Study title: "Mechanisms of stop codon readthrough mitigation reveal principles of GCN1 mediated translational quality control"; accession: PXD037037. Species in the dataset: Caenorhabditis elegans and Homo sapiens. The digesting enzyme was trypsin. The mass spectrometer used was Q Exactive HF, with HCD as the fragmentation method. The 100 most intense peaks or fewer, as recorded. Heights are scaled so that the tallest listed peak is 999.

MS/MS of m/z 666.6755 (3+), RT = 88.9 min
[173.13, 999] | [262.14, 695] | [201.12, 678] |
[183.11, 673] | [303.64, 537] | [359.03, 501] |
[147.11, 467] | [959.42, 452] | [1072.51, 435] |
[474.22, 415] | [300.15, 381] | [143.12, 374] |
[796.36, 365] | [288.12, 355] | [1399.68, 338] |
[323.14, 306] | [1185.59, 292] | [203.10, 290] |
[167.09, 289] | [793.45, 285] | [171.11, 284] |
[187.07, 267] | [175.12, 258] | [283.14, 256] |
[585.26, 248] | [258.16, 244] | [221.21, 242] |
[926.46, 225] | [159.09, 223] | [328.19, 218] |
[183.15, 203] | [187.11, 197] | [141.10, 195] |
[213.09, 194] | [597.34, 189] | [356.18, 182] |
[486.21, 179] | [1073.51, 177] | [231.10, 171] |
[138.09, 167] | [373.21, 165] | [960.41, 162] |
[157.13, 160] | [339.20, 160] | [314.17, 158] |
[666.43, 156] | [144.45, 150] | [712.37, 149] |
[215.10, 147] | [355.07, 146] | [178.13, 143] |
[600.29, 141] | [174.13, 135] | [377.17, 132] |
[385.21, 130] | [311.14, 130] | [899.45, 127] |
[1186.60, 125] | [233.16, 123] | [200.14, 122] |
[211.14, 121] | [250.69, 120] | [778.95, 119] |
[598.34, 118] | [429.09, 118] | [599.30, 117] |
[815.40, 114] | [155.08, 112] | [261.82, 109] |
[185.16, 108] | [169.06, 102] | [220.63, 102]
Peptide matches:
#1 VTEGLVDVILYH[+57.0215]QPDDK	likely, 75%
#2 another sequence or form	long shot, 25%
Peaks accounted for: 147.11 -> y1+; 173.13 -> a2+; 174.13 -> a2+ 13C; 183.11 -> b2-H2O+; 201.12 -> b2+; 262.14 -> y2+; 288.12 -> internal TEG; 300.15 -> internal EGL; 314.17 -> internal VDV; 328.19 -> internal LVD; 377.17 -> y3+; 385.21 -> internal GLVD; 474.22 -> y4+; 486.21 -> internal YH[+57.0215]Q; 585.26 -> y5-NH3+; 796.36 -> y6+; 899.45 -> y15++; 926.46 -> b16++; 959.42 -> y7+; 1072.51 -> y8+; 1185.59 -> y9+; 1186.60 -> y9+ 13C; 1399.68 -> y11+